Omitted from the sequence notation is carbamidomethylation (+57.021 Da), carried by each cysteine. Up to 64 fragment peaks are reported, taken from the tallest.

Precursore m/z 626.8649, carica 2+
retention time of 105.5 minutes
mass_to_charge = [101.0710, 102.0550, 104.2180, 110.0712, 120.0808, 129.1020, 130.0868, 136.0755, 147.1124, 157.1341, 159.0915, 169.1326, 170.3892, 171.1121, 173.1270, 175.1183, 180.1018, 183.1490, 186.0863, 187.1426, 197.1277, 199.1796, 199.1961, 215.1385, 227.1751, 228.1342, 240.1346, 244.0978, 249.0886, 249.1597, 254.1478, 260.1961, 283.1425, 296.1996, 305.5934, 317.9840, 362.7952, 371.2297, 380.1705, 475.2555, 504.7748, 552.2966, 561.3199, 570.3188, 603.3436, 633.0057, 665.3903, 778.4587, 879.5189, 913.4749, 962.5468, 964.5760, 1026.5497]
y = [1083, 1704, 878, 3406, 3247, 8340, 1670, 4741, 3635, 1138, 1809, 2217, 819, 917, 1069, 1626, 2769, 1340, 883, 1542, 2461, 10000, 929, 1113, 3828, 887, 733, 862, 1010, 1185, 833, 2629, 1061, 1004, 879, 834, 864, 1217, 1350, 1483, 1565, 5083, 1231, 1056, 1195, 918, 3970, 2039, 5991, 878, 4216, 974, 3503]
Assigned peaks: 147.1124 y1, 260.1961 y2, 552.2966 y4, 665.3903 y5, 778.4587 y6, 879.5189 y7, 1026.5497 y8, 570.3188 y9(2+), 227.1751 b2, 475.2555 b4, 129.1020 y1-18, 130.0868 y1-17, 371.2297 y3-18, 962.5468 y8-64, 504.7748 y8-18(2+), 561.3199 y9-18(2+), 199.1796 a2, 187.1426 internal-TL-28, 197.1277 internal-TL-18, 215.1385 internal-TL, 249.0886 internal-M[+15.9949]T, 102.0550 imm. E, 136.0755 imm. Y
Candidate: ILM[+15.9949]TLIYELK
P(correct): 99%
Close rivals: nothing close
PTMs: oxidation on M3 | Molecular formula: C59H101N11O16S | Calculated monoisotopic mass: 1251.7148 Da | Precursor error: +0.3 ppm | Bond coverage: 8 of 9 | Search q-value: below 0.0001 | Stretches of unproven order: Y7-E8

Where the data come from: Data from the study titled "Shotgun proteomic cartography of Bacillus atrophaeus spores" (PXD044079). Organism of origin: Bacillus atrophaeus ATCC 9372. Sample details: strain: ATCC 9372; material: spores; extract: SDS-PAGE single band, trypsin digest. Enzymatic digestion was performed using trypsin. Instrument for these spectra: Q Exactive HF.